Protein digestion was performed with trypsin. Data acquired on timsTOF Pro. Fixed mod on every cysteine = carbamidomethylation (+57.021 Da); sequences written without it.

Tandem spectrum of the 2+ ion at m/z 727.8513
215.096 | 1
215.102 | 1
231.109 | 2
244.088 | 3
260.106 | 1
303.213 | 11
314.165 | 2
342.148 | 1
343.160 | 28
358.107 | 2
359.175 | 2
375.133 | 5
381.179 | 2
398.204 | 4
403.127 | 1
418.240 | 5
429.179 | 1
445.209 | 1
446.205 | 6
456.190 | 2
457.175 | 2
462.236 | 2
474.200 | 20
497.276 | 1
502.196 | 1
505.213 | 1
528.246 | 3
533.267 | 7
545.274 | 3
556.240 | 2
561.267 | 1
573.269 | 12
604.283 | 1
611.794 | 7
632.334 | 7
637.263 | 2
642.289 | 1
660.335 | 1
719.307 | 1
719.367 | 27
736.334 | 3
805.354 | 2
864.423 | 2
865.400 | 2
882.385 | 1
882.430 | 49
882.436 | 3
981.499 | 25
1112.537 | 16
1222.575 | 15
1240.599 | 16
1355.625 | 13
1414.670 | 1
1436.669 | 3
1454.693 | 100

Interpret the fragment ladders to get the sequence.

Given a precursor m/z of 727.8513 and a charge of 2+, the neutral mass equals 1453.688 Da.

Starting from water plus a proton (19.018), the y series reads from the C-terminus:
y2 303.213: +284.195 = a gap that may be K + R (this step gives no order)
y3 418.240: +115.027 = D
y4 533.267: +115.027 = D
y5 632.334: +99.067 = V
y6 719.367: +87.033 = S
y7 882.430: +163.063 = Y
y8 981.499: +99.069 = V
y9 1112.537: +131.038 = M
y10 1240.599: +128.062 = Q
y11 1355.625: +115.026 = D
From the last y ion to the intact peptide (MH+): 99.07 = V

From the N-terminus, the b series, with one proton (1.007) as its origin:
b2 215.102: +214.095 = a gap that may be D + V (this step gives no order)
b3 343.160: +128.058 = Q
b4 474.200: +131.040 = M
b5 573.269: +99.069 = V
b6 736.334: +163.065 = Y

Reading, N- to C-terminus: VDQMVYSVDD<284.195> (unresolved stretches are given as masses).

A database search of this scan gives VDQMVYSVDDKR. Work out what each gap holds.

KR accounts for the 284.195 gap (calc. 284.196).
The whole peptide comes to 1453.687 Da, against 1453.688 measured.

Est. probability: 99%
Fragment matches:
| m/z | ion |
|---|---|
| 215.102 | b2 |
| 260.106 | int(QM) |
| 303.213 | y2 |
| 343.160 | b3 |
| 359.175 | int(QMV) |
| 375.133 | int(DQM) |
| 418.240 | y3 |
| 446.205 | a4 |
| 456.190 | b4-H2O |
| 457.175 | b4-NH3 |
| 474.200 | b4 |
| 533.267 | y4 |
| 545.274 | a5 |
| 556.240 | b5-NH3 |
| 573.269 | b5 |
| 611.794 | y10-H2O^2+ |
| 632.334 | y5 |
| 719.307 | b6-NH3 |
| 719.367 | y6 |
| 736.334 | b6 |
| 805.354 | b7-H2O |
| 864.423 | y7-H2O |
| 865.400 | y7-NH3 |
| 882.430 | y7 |
| 981.499 | y8 |
| 1112.537 | y9 |
| 1222.575 | y10-H2O |
| 1240.599 | y10 |
| 1355.625 | y11 |
| 1454.693 | p |